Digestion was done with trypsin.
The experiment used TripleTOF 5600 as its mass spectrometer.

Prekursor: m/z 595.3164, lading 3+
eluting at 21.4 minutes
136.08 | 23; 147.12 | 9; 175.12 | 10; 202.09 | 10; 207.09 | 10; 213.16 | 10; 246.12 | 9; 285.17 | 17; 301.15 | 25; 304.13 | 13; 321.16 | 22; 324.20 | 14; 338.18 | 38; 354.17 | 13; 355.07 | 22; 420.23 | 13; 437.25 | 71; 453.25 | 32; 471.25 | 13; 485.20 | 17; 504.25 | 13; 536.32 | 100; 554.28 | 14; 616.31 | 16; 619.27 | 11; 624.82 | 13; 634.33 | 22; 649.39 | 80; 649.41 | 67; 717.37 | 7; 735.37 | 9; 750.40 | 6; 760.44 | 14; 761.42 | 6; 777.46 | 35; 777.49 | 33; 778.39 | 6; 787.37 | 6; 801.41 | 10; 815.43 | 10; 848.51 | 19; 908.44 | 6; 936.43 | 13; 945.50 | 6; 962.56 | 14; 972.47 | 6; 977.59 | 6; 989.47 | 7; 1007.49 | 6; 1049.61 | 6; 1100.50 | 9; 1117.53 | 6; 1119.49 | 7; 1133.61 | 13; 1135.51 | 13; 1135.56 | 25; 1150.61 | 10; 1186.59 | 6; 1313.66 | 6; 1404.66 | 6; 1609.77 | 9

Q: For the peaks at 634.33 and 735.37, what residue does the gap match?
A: The residue matching the gap of 101.04 is threonine (T), residue mass 101.05.

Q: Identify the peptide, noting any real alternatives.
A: LGNSVYTSNAQLVVYR
Conf.: 99%

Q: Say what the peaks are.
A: y(1) (175.12) | y(2) (338.18) | y(3) (437.25) | y(4) (536.32) | y(5) (649.39) | y(6) (777.46) | y(7) (848.51) | y(8) (962.56) | y(10) (1150.61) | y(11) (1313.66) | y(13)++ (750.40) | b(5) (471.25) | b(6) (634.33) | b(7) (735.37) | b(9) (936.43) | b(10) (1007.49) | y(2)-NH3 (321.16) | y(3)-NH3 (420.23) | y(6)-NH3 (760.44) | y(8)-NH3 (945.50) | y(10)-NH3 (1133.61) | b(4)-H2O (354.17) | b(5)-H2O (453.25) | b(6)-H2O (616.31) | b(7)-H2O (717.37) | b(10)-H2O (989.47) | b(11)-H2O (1117.53) | internal-LV (213.16) | imm. Y (136.08)